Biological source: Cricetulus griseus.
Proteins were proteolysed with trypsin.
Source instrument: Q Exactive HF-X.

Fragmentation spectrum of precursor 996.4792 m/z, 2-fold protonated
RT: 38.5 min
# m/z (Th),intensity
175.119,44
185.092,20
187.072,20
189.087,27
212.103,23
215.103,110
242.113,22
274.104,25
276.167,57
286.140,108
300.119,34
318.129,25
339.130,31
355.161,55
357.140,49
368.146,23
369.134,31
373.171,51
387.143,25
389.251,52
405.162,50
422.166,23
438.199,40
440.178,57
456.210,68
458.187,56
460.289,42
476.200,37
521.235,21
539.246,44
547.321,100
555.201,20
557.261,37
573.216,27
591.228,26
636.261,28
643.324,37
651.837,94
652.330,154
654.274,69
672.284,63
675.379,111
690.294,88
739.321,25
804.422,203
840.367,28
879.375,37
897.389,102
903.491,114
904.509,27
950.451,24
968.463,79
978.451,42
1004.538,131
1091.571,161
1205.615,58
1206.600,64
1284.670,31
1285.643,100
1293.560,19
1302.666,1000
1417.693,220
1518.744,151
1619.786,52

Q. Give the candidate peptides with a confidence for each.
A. VN(deam)ASTTDPNSTVEQSALTR (confident)

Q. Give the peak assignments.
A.
y1+ 175.119
internal N(deam)A 187.072
internal ST 189.087
internal PN 212.103
b2+ 215.103
internal N(deam)AS 274.104
y2+ 276.167
b3+ 286.140
internal TTD-H2O 300.119
internal TTD 318.129
b4-H2O+ 355.161
b4+ 373.171
y3+ 389.251
internal STTD 405.162
b5-H2O+ 456.210
y4+ 460.289
y5+ 547.321
b6-H2O+ 557.261
y12-NH3++ 643.324
y12++ 651.837
b7-H2O+ 672.284
y6+ 675.379
b7+ 690.294
y7+ 804.422
y8+ 903.491
y9+ 1004.538
y10+ 1091.571
y11+ 1205.615
y12-NH3+ 1285.643
y12+ 1302.666
y13+ 1417.693
y14+ 1518.744
y15+ 1619.786